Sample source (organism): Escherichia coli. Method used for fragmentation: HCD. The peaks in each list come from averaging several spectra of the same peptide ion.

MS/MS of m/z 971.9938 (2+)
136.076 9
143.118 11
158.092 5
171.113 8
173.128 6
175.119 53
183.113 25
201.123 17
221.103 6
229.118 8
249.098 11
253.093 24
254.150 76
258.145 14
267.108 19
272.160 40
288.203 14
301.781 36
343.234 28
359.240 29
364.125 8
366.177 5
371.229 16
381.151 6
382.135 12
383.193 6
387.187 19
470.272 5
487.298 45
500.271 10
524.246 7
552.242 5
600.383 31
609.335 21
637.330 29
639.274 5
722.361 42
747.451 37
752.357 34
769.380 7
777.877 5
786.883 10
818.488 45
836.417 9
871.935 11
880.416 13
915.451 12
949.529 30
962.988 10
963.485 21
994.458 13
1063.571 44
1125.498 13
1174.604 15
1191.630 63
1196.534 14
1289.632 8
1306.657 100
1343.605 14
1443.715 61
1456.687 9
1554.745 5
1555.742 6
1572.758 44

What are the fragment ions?
175.12 (y1 +R), 288.20 (y2 +L), 359.24 (y3 +A), 487.30 (y4 +Q), 600.38 (y5 +I), 747.45 (y6 +F), 818.49 (y7 +A), 949.53 (y8 +M), 1063.57 (y9 +N), 1191.63 (y10 +Q), 1306.66 (y11 +D), 1443.72 (y12 +H), 722.36 (y12 2+), 1572.76 (y13 +E), 786.88 (y13 2+), 836.42 (y14 2+ +V), 871.94 (y15 2+ +A), 915.45 (y16 2+ +S), 201.12 (b2 +IS), 272.16 (b3 +A), 371.23 (b4 +V), 500.27 (b5 +E), 637.33 (b6 +H), 752.36 (b7 +D), 880.42 (b8 +Q), 994.46 (b9 +N), 1125.50 (b10 +M), 1196.53 (b11 +A), 1343.61 (b12 +F), 1456.69 (b13 +I), 158.09 (y1-NH3), 470.27 (y4-NH3), 1174.60 (y10-NH3), 1289.63 (y11-NH3), 1554.75 (y13-H2O), 1555.74 (y13-NH3), 777.88 (y13-H2O 2+), 183.11 (b2-H2O), 254.15 (b3-H2O), 173.13 (a2), 343.23 (a4), 609.34 (a6), 962.99 (precursor-H2O 2+), 963.49 (precursor-NH3 2+), 143.12 (internal AV-CO), 171.11 (internal AV), 229.12 (internal VE), 249.10 (internal EH-H2O), 253.09 (internal HD), 258.15 (internal SAV), 267.11 (internal EH), 364.13 (internal EHD-H2O), 366.18 (internal VEH), 381.15 (internal HDQ), 382.14 (internal EHD), 387.19 (internal SAVE)

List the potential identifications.
1) ISAVEHDQNMAFIQALR, 0.99

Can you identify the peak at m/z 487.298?
m/z 487.298 is identified as y4, representing the last 4 residues (QALR), charge 1+.

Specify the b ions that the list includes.
b2, b3, b4, b5, b6, b7, b8, b9, b10, b11, b12 and b13.

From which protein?
T-protein (tyrA, P07023), residues 240 to 256.